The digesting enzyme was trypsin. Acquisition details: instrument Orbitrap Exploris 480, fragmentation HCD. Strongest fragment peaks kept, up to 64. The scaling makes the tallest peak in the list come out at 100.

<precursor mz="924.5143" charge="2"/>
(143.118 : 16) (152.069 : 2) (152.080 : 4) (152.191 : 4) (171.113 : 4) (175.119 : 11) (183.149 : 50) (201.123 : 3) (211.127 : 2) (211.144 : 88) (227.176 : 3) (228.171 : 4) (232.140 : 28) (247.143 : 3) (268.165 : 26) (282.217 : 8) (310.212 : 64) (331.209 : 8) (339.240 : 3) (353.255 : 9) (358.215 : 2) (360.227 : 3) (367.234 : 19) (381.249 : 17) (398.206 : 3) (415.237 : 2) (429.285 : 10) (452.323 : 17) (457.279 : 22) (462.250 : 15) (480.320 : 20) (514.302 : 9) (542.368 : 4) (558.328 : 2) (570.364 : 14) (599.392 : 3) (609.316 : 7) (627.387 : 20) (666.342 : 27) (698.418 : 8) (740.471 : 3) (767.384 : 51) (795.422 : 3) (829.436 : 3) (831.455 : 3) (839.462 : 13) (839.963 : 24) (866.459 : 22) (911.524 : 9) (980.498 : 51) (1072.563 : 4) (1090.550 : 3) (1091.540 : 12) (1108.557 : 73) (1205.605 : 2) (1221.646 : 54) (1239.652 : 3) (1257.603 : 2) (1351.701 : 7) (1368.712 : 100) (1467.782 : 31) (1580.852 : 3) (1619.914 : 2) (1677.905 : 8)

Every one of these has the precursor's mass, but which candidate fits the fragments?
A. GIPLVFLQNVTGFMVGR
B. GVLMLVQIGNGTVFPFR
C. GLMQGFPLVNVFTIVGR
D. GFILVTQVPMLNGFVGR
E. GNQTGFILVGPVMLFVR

(A)

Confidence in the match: 99%
Assignments:
175.119 y1
232.140 y2
331.209 y3
462.250 y4
609.316 y5
666.342 y6
767.384 y7
866.459 y8
980.498 y9
1108.557 y10
1221.646 y11
1368.712 y12
1467.782 y13
1580.852 y14
1677.905 y15
839.462 y15++
171.113 b2
268.165 b3
381.249 b4
480.320 b5
627.387 b6
740.471 b7
1090.550 y10-H2O
1091.540 y10-NH3
143.118 a2
353.255 a4
452.323 a5
599.392 a6
183.149 internal-IP-CO
201.123 internal-VT
211.144 internal-IP
247.143 internal-VF
310.212 internal-PLV
360.227 internal-LVF
457.279 internal-PLVF
570.364 internal-PLVFL
839.963 y15++ isotope